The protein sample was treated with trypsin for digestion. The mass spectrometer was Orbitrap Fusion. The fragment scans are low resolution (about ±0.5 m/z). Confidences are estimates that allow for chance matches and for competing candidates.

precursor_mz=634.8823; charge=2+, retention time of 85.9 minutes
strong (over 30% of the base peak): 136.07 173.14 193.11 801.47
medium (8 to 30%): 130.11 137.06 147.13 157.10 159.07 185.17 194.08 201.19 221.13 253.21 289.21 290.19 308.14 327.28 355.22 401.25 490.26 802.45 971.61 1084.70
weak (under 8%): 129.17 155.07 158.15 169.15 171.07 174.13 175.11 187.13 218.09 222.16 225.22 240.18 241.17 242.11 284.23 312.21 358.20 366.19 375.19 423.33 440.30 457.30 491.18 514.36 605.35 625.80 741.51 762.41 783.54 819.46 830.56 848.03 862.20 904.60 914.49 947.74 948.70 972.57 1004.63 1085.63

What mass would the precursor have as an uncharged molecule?
The expression (m/z − 1.00728) × 2 evaluates to 1267.750 Da.

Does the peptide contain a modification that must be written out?
Negative.

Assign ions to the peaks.
175.11 y1 +R | 490.26 y4 +TTL | 605.35 y5 +D | 801.47 y7 +PV | 401.25 y7²⁺ | 914.49 y8 +L | 971.61 y9 +G | 1084.70 y10 +L | 185.17 b2 +AI | 355.22 b4 +LG | 783.54 y7-H2O | 327.28 a4 | 440.30 a5 | 157.10 y1-H2O or a2 | 491.18 y4 isotope | 802.45 y7 isotope | 972.57 y9 isotope | 1085.63 y10 isotope

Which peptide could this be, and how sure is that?
AILGLPVDTTLR
P(correct): 99%
Next best: -

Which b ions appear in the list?
b2 and b4.